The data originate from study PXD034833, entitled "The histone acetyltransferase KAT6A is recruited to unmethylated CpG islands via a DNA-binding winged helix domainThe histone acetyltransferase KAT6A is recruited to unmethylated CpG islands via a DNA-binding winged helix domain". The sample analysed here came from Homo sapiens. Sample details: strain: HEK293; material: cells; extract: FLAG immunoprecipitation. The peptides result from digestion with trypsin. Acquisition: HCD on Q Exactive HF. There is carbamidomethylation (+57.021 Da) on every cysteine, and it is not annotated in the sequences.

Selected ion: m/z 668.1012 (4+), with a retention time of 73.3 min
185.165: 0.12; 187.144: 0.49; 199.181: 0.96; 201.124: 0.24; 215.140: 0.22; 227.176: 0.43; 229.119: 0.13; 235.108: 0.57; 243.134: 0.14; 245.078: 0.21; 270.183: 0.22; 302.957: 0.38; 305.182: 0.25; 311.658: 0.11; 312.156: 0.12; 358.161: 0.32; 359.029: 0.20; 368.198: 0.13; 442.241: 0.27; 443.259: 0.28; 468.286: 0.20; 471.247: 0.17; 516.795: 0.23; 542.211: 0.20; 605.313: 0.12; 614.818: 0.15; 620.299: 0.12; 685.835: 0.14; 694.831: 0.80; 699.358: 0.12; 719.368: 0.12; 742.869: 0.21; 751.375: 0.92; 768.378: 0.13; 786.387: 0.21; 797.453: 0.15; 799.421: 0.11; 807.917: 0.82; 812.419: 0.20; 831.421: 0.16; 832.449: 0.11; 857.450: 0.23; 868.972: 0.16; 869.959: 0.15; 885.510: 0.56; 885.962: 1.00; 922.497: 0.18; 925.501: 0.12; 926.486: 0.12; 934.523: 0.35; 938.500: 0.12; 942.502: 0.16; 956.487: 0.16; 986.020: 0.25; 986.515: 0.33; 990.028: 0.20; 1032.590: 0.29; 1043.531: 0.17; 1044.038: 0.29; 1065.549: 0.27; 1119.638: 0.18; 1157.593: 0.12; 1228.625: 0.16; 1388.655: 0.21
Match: ILEDLDSLGVLICYMHNKIHSAK 0.99
Mods: only the fixed ones | Chemical formula: C118H193N31O35S2 | Intensity explained: 60% | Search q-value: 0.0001 | Protein's organism: Homo sapiens | Observed mass: 2668.376 Da | Residues whose order the peaks leave open: Y14-M15, H16-I19, S21-K23
Peaks accounted for: 305.182 y3, 442.241 y4, 934.523 y8, 1228.625 y10, 614.818 y10++, 1388.655 y11, 694.831 y11++, 751.375 y12++, 807.917 y13++, 857.450 y14++, 885.962 y15++, 942.502 y16++, 986.020 y17++, 1043.531 y18++, 1157.593 y20++, 227.176 b2, 471.247 b4, 699.358 b6, 786.387 b7, 956.487 b9, 201.124 y2-NH3, 768.378 b7-H2O, 199.181 a2, 215.140 LE-CO internal, 229.119 DL internal, 243.134 LE internal, 245.078 ED internal, 270.183 LGV internal, 358.161 LED internal, 986.515 y17++ 13C, 1044.038 y18++ 13C